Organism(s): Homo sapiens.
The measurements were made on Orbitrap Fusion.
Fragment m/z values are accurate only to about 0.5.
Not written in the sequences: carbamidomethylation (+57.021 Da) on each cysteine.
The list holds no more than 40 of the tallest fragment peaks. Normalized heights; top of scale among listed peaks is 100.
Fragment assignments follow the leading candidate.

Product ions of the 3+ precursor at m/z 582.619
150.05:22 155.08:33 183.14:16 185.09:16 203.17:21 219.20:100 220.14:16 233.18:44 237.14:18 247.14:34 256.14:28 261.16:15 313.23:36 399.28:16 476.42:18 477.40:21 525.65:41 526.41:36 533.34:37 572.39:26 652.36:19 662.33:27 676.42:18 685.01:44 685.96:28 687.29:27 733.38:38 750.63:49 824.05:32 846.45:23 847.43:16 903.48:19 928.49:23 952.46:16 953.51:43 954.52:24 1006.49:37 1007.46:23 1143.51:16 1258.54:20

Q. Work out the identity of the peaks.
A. 155.08 = y1 +K(+8.01) | 256.14 = y2 +T | 313.23 = y3 +G | 476.42 = y4 +Y | 533.34 = y5 +G | 662.33 = y6 +E | 733.38 = y7 +A | 846.45 = y8 +L | 1006.49 = y9 +C | 1143.51 = y10 +H | 572.39 = y10++ | 1258.54 = y11 +D | 750.63 = y13++ +LQ | 824.05 = y14++ +F | 247.14 = b2 +VF | 685.01 = y12-H2O++ | 219.20 = a2 | 1007.46 = y9 isotope

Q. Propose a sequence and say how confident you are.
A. VFLQDHCLAEGYGTK(+8.01)
How sure: 99%

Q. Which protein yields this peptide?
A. NF-kappa-B-repressing factor (NKRF, O15226), residues 380 to 394.

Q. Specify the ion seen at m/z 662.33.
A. The annotation at m/z 662.33 is y6, which stands for the last 6 residues (EGYGTK), charge 1+.

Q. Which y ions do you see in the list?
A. y1, y2, y3, y4, y5, y6, y7, y8, y9, y10, y11, y13 and y14.